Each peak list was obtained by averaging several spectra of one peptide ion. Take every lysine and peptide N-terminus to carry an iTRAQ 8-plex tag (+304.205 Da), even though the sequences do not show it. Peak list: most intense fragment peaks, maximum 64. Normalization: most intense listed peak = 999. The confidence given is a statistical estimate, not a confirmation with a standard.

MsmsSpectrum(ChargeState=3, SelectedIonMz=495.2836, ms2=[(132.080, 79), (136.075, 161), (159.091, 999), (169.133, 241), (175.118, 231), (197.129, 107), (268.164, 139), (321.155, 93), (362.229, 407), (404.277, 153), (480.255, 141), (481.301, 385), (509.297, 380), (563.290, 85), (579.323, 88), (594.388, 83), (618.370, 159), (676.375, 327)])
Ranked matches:
* GFIWPVAAYR (confident, 99%)
PTMs: only the fixed ones | Molecular formula: C66[13C]7H106N17[15N]O15 | Organism: Arabidopsis thaliana | Order not fixed by the main ion series: I3-W4, A7-Y9
Peak identities: immonium W = 159.091, b1 = 362.229, a2 = 481.301, b2 = 509.297, y6 = 676.375, PV-CO internal = 169.133, y1 = 175.118, immonium Y = 136.075, y4 = 480.255, PVA internal = 268.164, PV internal = 197.129, y2-NH3 = 321.155, y5 = 579.323, a3 = 594.388

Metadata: Sampled organism(s): Arabidopsis thaliana. Peptides were fragmented with HCD.